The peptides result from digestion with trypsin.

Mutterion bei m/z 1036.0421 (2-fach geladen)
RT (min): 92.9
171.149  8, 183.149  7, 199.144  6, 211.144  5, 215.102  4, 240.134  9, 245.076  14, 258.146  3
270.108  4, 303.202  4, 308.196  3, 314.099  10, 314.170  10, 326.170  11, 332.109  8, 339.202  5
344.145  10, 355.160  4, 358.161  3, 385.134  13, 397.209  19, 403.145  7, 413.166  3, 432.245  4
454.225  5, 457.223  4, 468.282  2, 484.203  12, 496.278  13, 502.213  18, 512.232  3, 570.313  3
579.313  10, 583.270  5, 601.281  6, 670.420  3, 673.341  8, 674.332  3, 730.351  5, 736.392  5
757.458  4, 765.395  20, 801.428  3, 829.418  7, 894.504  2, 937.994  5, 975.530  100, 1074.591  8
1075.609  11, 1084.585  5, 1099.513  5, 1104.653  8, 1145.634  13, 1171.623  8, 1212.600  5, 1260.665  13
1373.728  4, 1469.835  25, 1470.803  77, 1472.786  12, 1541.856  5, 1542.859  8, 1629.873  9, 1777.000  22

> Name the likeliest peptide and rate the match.
VVDESAPIDAVPIWFEGVK
Conf.: confident, 99%

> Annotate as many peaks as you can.
171.15 [a2], 183.15 [int(PI-CO)], 199.14 [b2], 211.14 [int(PI)], 215.10 [int(VD)], 245.08 [int(DE)], 303.20 [y3], 314.10 [int(DES-H2O)], 314.17 [b3], 326.17 [int(PID)], 332.11 [int(DES)], 344.15 [int(VDE)], 397.21 [int(APID)], 403.15 [int(DESA)], 432.25 [y4], 496.28 [int(PIDAV)], 512.23 [b5-H2O], 579.31 [y5], 583.27 [b6-H2O], 601.28 [b6], 730.35 [int(PIWFEG)], 765.40 [y6], 975.53 [y8], 1074.59 [y9], 1145.63 [y10], 1260.67 [y11], 1373.73 [y12], 1470.80 [y13], 1541.86 [y14], 1542.86 [y14 iso1]

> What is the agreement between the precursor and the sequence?
Theoretical m/z = 1036.0410, thus error = +1.1 ppm.